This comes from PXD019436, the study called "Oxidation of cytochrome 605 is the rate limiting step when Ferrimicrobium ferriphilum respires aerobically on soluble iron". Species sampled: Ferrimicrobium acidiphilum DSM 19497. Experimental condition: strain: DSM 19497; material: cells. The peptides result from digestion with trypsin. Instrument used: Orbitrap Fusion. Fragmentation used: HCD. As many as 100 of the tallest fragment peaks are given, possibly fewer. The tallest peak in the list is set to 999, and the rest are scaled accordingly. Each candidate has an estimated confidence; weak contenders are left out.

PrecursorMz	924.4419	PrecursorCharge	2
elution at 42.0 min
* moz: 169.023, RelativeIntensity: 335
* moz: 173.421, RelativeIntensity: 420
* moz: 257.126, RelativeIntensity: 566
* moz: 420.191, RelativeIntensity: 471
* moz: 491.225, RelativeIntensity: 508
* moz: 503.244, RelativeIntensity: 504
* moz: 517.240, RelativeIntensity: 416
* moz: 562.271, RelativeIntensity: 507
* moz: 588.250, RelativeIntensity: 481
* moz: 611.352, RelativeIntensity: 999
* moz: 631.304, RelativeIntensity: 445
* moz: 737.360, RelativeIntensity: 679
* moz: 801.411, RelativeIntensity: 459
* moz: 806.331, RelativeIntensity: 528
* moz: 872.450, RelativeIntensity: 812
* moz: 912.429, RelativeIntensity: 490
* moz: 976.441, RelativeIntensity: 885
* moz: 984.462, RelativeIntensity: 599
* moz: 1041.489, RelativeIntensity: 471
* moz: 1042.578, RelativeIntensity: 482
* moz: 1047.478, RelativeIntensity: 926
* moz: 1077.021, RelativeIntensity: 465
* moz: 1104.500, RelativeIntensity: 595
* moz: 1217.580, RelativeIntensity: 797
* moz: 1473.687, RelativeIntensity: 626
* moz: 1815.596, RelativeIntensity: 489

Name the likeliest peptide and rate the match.
ASFNAADEGLAGIQQLAGD [0.99]

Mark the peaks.
QQ internal at 257.126 | b4 at 420.191 | b5 at 491.225 | y5 at 503.244 | b6 at 562.271 | y6 at 631.304 | y8 at 801.411 | b8 at 806.331 | y9 at 872.450 | b10 at 976.441 | b11 at 1047.478 | b12 at 1104.500 | b13 at 1217.580 | b15 at 1473.687

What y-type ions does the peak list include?
y5, y6, y8 and y9.

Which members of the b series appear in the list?
b4, b5, b6, b8, b10, b11, b12, b13 and b15.

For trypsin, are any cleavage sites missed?
No, none.